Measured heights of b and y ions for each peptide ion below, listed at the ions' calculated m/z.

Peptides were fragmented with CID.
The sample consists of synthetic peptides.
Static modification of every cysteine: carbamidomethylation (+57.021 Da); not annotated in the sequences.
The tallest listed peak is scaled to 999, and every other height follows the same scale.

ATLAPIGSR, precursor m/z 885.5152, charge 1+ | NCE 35
	286.176 (91) <b3>
	319.172 (136) <y3>
	357.213 (182) <b4>
	432.257 (45) <y4>
	454.266 (204) <b5>
	529.309 (999) <y5>
	567.350 (136) <b6>
	600.346 (500) <y6>
	624.372 (91) <b7>
	711.404 (114) <b8>
	713.430 (409) <y7>
	814.478 (114) <y8>

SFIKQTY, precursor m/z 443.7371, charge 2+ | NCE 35
	182.081 (250) <y1>
	235.108 (450) <b2>
	283.129 (60) <y2>
	326.687 (20) <y5²⁺>
	348.192 (120) <b3>
	353.200 (40) <b6²⁺>
	400.221 (30) <y6²⁺>
	411.187 (40) <y3>
	476.287 (10) <b4>
	539.282 (300) <y4>
	604.345 (50) <b5>
	652.366 (999) <y5>
	705.393 (420) <b6>

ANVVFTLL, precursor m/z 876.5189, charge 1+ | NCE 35
	384.224 (10) <b4>
	493.302 (40) <y4>
	531.293 (80) <b5>
	592.370 (30) <y5>
	632.340 (160) <b6>
	691.439 (20) <y6>
	745.424 (999) <b7>
	805.482 (10) <y7>

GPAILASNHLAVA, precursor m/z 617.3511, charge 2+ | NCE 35
	189.123 (60) <y2>
	226.119 (20) <b3>
	339.203 (50) <b4>
	373.245 (20) <y4>
	391.711 (20) <y8²⁺>
	431.233 (10) <b9²⁺>
	452.287 (80) <b5>
	487.775 (40) <b10²⁺>
	504.795 (20) <y10²⁺>
	510.303 (40) <y5>
	523.324 (559) <b6>
	572.827 (999) <b12²⁺>
	588.840 (50) <y12²⁺>
	624.346 (10) <y6>
	711.378 (100) <y7>
	782.416 (130) <y8>
	861.458 (40) <b9>
	895.500 (140) <y9>
	974.542 (50) <b10>
	1008.584 (20) <y10>
	1045.579 (519) <b11>

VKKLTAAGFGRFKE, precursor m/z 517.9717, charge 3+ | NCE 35
	228.171 (106) <b2>
	276.155 (12) <y2>
	356.266 (47) <b3>
	385.250 (12) <b8²⁺>
	392.211 (35) <y6²⁺>
	420.722 (47) <y7²⁺>
	456.240 (71) <y8²⁺>
	458.784 (35) <b9²⁺>
	469.350 (188) <b4>
	491.759 (71) <y9²⁺>
	542.283 (118) <y10²⁺>
	565.346 (12) <b11²⁺>
	570.397 (12) <b5>
	598.825 (306) <y11²⁺>
	636.346 (129) <y5>
	638.880 (24) <b12²⁺>
	641.434 (47) <b6>
	662.872 (999) <y12²⁺>
	702.927 (141) <b13²⁺>
	712.472 (59) <b7>
	726.920 (71) <y13²⁺>
	769.493 (24) <b8>
	783.415 (47) <y6>
	840.436 (106) <y7>
	911.473 (35) <y8>
	982.510 (12) <y9>
	1083.558 (24) <y10>

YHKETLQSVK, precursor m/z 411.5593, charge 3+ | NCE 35
	147.113 (131) <y1>
	215.116 (33) <b3²⁺>
	231.140 (16) <y4²⁺>
	246.181 (33) <y2>
	279.637 (33) <b4²⁺>
	287.682 (49) <y5²⁺>
	301.130 (442) <b2>
	330.161 (49) <b5²⁺>
	333.213 (229) <y3>
	386.703 (311) <b6²⁺>
	402.727 (98) <y7²⁺>
	429.224 (49) <b3>
	450.732 (49) <b7²⁺>
	461.272 (393) <y4>
	466.774 (737) <y8²⁺>
	494.248 (98) <b8²⁺>
	535.304 (999) <y9²⁺>
	543.783 (246) <b9²⁺>
	558.267 (82) <b4>
	574.356 (115) <y5>
	659.315 (33) <b5>
	675.404 (65) <y6>
	772.399 (33) <b6>
	804.446 (98) <y7>
	900.457 (16) <b7>

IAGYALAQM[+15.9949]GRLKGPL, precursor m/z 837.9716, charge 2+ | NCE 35
	286.176 (154) <y3>
	414.271 (230) <y4>
	476.250 (384) <b5>
	527.355 (154) <y5>
	543.808 (154) <y10²⁺>
	574.798 (230) <b11²⁺>
	589.334 (154) <b6>
	600.350 (77) <y11²⁺>
	631.340 (154) <b12²⁺>
	635.869 (154) <y12²⁺>
	660.372 (154) <b7>
	683.456 (154) <y6>
	695.387 (461) <b13²⁺>
	717.400 (77) <y13²⁺>
	723.898 (999) <b14²⁺>
	740.478 (538) <y7>
	745.911 (384) <y14²⁺>
	772.424 (230) <b15²⁺>
	781.430 (384) <y15²⁺>
	788.430 (154) <b8>
	887.513 (307) <y8>
	935.466 (154) <b9>
	1015.572 (461) <y9>
	1086.609 (768) <y10>
	1148.588 (461) <b11>
	1199.693 (384) <y11>
	1261.672 (538) <b12>
	1270.730 (230) <y12>
	1389.767 (461) <b13>
	1446.789 (154) <b14>

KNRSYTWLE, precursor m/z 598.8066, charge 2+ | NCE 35
	261.145 (70) <y2>
	399.246 (30) <b3>
	447.224 (40) <y3>
	468.738 (180) <b7²⁺>
	486.278 (20) <b4>
	525.280 (999) <b8²⁺>
	534.759 (50) <y8²⁺>
	548.271 (10) <y4>
	649.342 (70) <b5>
	750.389 (50) <b6>
	936.469 (150) <b7>
	954.468 (20) <y7>
	1049.553 (40) <b8>
	1068.511 (80) <y8>

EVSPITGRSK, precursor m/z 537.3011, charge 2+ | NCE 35
	229.118 (50) <b2>
	234.145 (10) <y2>
	316.150 (50) <b3>
	331.203 (20) <y6²⁺>
	379.730 (390) <y7²⁺>
	423.246 (999) <y8²⁺>
	447.267 (170) <y4>
	464.248 (40) <b9²⁺>
	472.780 (340) <y9²⁺>
	526.287 (20) <b5>
	548.315 (270) <y5>
	627.335 (10) <b6>
	661.399 (60) <y6>
	758.452 (460) <y7>
	840.457 (10) <b8>
	845.484 (200) <y8>
	927.489 (80) <b9>
	944.552 (20) <y9>

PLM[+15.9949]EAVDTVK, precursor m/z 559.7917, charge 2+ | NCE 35
	211.144 (220) <b2>
	246.181 (40) <y2>
	347.229 (230) <y3>
	358.180 (230) <b3>
	454.723 (150) <y8²⁺>
	462.256 (180) <y4>
	487.222 (140) <b4>
	511.265 (230) <y9²⁺>
	632.361 (250) <y6>
	657.328 (100) <b6>
	761.404 (490) <y7>
	772.355 (240) <b7>
	873.402 (60) <b8>
	908.439 (999) <y8>
	972.471 (30) <b9>
	1021.523 (130) <y9>

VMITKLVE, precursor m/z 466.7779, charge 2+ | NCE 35
	148.060 (50) <y1>
	231.116 (330) <b2>
	247.129 (20) <y2>
	344.200 (60) <b3>
	351.723 (30) <y6²⁺>
	393.251 (40) <b7²⁺>
	417.244 (40) <y7²⁺>
	445.248 (30) <b4>
	488.308 (40) <y4>
	589.356 (230) <y5>
	686.427 (40) <b6>
	702.440 (999) <y6>
	785.495 (160) <b7>
	833.480 (50) <y7>